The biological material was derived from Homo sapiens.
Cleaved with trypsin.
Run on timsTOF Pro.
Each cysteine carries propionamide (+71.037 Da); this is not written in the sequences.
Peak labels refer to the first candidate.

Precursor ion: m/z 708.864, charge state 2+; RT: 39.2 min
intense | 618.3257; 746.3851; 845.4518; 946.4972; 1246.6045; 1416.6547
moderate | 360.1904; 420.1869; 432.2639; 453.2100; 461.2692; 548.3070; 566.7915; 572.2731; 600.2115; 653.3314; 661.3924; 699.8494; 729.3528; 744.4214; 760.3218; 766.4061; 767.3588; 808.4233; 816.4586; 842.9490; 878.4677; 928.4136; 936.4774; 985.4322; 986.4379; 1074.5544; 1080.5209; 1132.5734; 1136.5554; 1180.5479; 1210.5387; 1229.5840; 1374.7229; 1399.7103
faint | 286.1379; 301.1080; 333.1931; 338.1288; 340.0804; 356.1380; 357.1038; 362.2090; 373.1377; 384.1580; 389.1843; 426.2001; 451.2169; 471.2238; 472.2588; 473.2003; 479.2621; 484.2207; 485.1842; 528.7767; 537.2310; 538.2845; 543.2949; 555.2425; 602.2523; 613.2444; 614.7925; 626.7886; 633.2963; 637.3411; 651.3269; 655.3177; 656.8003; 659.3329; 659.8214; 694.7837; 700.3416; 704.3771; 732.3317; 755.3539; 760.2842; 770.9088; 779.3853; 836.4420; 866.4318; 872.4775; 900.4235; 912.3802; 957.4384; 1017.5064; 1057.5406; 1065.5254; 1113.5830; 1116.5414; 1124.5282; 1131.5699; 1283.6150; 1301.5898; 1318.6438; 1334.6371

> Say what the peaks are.
- y2 +WK, 333.19
- y3 +V, 432.26
- y5 +GE, 618.33
- y6 +Q, 746.39
- y7 +V, 845.45
- y8 +T, 946.50
- y9 +Q, 1074.55
- y10 +G, 1131.57
- y11 +D, 1246.60
- y12++ +A, 659.33
- b3 +VAD, 286.14
- b5 +GQ, 471.22
- b6 +T, 572.27
- y4-H2O, 543.29
- y6-NH3, 729.35
- y9-NH3, 1057.54
- y9-H2O++, 528.78
- y10-H2O, 1113.58
- y11-NH3, 1229.58
- y11-H2O++, 614.79
- b5-H2O, 453.21
- b6-NH3, 555.24
- b7-H2O, 653.33
- prec-H2O++, 699.85
- prec-NH3++, 700.34

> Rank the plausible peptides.
VADGQTVQGEVWK
Certainty: confident, 99%

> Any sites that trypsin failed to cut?
There are none.

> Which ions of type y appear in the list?
y2, y3, y5, y6, y7, y8, y9, y10, y11 and y12.

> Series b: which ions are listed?
b3, b5 and b6.